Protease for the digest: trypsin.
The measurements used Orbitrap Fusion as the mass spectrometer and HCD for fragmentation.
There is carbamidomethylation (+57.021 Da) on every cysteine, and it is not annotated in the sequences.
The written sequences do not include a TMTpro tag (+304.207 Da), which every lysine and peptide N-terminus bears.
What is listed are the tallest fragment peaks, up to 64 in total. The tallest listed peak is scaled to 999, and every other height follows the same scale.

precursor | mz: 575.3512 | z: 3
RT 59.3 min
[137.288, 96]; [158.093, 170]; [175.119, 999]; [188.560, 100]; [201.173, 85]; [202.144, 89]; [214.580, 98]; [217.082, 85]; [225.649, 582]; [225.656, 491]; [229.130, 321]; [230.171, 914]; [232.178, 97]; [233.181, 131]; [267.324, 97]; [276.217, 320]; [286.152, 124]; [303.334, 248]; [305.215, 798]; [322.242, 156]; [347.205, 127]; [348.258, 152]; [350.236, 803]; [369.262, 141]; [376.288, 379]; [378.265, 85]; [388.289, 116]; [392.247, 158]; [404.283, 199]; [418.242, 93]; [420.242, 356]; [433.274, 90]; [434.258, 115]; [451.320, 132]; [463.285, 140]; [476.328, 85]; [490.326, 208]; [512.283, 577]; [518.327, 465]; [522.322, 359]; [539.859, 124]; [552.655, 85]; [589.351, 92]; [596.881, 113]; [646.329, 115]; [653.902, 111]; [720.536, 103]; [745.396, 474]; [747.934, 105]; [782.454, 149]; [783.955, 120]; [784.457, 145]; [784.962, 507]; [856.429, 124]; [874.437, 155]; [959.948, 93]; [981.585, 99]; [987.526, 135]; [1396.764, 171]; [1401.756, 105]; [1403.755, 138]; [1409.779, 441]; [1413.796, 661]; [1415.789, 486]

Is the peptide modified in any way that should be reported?
The answer is no.

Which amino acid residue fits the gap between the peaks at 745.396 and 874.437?
Peak-to-peak difference 129.041; matches glutamate (E), residue mass 129.043.

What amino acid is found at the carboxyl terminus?
Arginine (R)

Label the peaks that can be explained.
175.119 y1 +R; 347.205 y3 +TA; 418.242 y4 +A; 646.329 y6 +NN; 745.396 y7 +V; 874.437 y8 +E; 987.526 y9 +I; 369.262 b1 2+ +K; 490.326 b3 2+ +IE; 539.859 b4 2+ +V; 596.881 b5 2+ +N; 653.902 b6 2+ +N; 158.093 y1-NH3; 229.130 y2-NH3; 856.429 y8-H2O; 305.215 intact tag

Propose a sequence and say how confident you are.
KIEVNNATAR
Assignment confidence: 0.99

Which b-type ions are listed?
b1, b3, b4, b5 and b6.

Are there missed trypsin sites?
1, after K1.

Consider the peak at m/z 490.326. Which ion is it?
The peak at m/z 490.326 is the ion b3 2+, which here means the first 3 residues (KIE), charge 2+.